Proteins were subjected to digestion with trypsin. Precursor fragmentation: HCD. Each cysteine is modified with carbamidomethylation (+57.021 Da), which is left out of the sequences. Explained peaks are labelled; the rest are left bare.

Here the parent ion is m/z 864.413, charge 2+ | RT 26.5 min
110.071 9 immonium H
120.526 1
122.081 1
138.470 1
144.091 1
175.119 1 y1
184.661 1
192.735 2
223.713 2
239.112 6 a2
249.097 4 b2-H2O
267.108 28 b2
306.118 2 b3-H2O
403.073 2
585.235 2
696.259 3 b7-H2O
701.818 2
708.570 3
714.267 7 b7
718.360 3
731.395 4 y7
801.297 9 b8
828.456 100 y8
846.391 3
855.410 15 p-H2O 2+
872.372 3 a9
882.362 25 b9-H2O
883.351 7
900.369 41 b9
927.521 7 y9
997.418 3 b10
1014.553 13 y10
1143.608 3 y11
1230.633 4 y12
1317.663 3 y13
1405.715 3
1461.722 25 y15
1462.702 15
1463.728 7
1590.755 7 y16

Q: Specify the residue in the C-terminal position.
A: Arginine [R].

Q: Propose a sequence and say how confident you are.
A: HEGSSSESVPPGTTISR (99%)

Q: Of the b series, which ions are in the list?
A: b2, b7, b8, b9 and b10.

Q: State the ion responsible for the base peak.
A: m/z 828.456 is assigned as y8, that is, the last 8 residues (PPGTTISR), charge 1+.

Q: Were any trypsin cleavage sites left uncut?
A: Missed cleavages: none.